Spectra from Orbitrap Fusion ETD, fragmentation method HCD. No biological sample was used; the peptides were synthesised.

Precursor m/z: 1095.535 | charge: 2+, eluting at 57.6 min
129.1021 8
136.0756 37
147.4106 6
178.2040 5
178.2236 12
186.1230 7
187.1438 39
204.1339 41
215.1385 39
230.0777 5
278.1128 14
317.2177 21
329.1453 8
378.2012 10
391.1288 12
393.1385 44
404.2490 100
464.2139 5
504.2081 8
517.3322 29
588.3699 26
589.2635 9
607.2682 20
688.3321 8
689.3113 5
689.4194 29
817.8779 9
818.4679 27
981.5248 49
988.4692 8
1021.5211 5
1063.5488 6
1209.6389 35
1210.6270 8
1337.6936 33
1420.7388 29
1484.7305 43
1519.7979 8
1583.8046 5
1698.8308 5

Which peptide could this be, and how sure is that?
TLYNDVM(ox)QDIYETAISLGK
Confidence: 0.99

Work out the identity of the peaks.
404.25 y4, 981.52 y9, 393.14 YND internal, 1484.73 y13, 204.13 y2, 215.14 b2, 187.14 a2, 136.08 imm. Y, 1209.64 y11, 1337.69 y12, 689.42 y7, 1420.74 y13-CH4SO, 517.33 y5, 818.47 y8, 588.37 y6, 317.22 y3, 607.27 b5, 278.11 YN internal, 391.13 M(ox)QD internal, 378.20 b3, 589.26 b5-H2O, 129.10 y1-H2O, 688.33 b6-H2O, 504.21 M(ox)QDI internal, 1519.80 y14-CH4SO, 329.15 NDV internal, 1210.63 y11 M+1, 988.47 y17++, 186.12 y2-H2O, 1063.55 prec-CH4SO++, 689.31 b6-NH3, 230.08 ND internal, 1583.80 y14, 1698.83 y15

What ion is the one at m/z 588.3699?
The peak at m/z 588.3699 is the ion y6, which here means the last 6 residues (AISLGK), charge 1+.